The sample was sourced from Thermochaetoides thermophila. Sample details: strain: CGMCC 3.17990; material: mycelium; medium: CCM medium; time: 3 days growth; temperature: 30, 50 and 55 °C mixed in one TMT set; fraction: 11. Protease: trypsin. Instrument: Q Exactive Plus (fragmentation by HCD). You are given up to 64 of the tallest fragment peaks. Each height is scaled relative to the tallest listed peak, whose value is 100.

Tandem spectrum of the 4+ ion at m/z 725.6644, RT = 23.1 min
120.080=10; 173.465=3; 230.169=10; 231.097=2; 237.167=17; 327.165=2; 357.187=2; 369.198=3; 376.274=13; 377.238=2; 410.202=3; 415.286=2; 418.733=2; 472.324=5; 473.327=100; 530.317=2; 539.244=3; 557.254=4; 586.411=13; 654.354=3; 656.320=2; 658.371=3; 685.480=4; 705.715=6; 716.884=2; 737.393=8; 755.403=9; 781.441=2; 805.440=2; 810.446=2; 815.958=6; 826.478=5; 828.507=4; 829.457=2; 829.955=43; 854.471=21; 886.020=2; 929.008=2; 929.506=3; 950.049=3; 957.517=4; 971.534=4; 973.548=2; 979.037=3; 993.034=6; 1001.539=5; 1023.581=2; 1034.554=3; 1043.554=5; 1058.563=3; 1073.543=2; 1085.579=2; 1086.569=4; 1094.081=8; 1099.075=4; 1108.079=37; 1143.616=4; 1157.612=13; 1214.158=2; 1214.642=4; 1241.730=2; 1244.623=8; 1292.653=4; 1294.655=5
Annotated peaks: 376.274: y1 +K[TMT6plex]; 473.327: y2 +P; 237.167: y2++; 586.411: y3 +L; 685.480: y4 +V; 1241.730: y10; 828.507: y12++ +GK[TMT6plex]; 886.020: y13++ +D; 950.049: y15++ +GA; 1023.581: y16++ +F; 357.187: b3 +[Acetyl]-ASR; 654.354: b6 +PTV; 755.403: b7 +T; 854.471: b8 +V; 1001.539: b9 +F; 1058.563: b10 +G; 1244.623: b12 +AD; 829.955: b14++ +GK[TMT6plex]; 929.008: b16++ +PT; 957.517: b17++ +G; 993.034: b18++ +A; 1043.554: b19++ +T; 1108.079: b20++ +E; 1157.612: b21++ +V; 1214.158: b22++ +L; 737.393: b7-H2O; 369.198: b7-H2O++; 418.733: b8-H2O++; 1034.554: b19-H2O++; 1099.075: b20-H2O++; 826.478: a8; 973.548: a9; 231.097: int(TE); 327.165: int(PTGA); 415.286: int(GK[TMT6plex]); 557.254: int(PTGATE); 120.080: F immonium; 230.169: cleaved tag; 929.506: b16++ isotope
Best match: [Acetyl]-ASRPTVTVFGADGK[TMT6plex]PTGATEVLPK[TMT6plex] - 0.99
Modified residues: acetylation on the N-terminus, a TMT 6/10/11-plex tag on K14 and a TMT 6/10/11-plex tag on K24
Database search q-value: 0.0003
Protein: 60S ribosomal protein L4-like protein (CTHT_0061540, G0SFC3)
Location: 2-25
Species: Chaetomium thermophilum